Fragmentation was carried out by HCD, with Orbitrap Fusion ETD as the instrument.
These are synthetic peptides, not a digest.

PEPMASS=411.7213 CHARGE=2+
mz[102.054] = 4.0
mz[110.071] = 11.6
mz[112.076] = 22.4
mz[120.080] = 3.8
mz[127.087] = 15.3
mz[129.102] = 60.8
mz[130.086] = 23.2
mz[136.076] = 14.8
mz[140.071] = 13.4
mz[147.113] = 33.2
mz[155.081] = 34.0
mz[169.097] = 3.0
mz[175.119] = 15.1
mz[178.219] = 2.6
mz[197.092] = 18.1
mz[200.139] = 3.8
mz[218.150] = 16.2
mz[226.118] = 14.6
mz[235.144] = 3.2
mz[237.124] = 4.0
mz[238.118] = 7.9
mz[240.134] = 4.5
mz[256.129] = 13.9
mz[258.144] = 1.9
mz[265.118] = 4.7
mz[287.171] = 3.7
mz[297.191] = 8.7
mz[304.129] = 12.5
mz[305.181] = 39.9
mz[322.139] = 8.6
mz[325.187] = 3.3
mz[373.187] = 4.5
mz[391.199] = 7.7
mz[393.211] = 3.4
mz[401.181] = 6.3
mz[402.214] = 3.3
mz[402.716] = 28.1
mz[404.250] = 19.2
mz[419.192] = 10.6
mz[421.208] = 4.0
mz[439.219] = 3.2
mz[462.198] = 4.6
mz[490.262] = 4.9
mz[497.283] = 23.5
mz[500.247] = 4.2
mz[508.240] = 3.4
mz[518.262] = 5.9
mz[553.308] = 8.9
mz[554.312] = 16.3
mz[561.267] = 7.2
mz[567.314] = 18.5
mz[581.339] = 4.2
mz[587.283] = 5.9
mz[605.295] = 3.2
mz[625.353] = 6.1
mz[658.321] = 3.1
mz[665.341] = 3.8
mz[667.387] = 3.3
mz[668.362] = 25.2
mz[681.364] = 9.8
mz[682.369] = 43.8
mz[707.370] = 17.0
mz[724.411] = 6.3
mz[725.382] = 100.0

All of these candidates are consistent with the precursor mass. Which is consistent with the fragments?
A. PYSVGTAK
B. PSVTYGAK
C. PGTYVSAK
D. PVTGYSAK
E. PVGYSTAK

C (PGTYVSAK).

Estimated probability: 0.99
Annotated peaks: 147.11 y1 | 218.15 y2 | 305.18 y3 | 404.25 y4 | 567.31 y5 | 668.36 y6 | 725.38 y7 | 155.08 b2 | 256.13 b3 | 419.19 b4 | 518.26 b5 | 605.30 b6 | 129.10 y1-H2O | 130.09 y1-NH3 | 200.14 y2-H2O | 287.17 y3-H2O | 707.37 y7-H2O | 238.12 b3-H2O | 401.18 b4-H2O | 500.25 b5-H2O | 587.28 b6-H2O | 658.32 b7-H2O | 127.09 a2 | 391.20 a4 | 490.26 a5 | 402.72 precursor-H2O 2+ | 237.12 int. TY-CO | 240.13 int. VSA-H2O | 258.14 int. VSA | 265.12 int. TY | 304.13 int. GTY-H2O | 322.14 int. GTY | 421.21 int. GTYV | 136.08 imm Y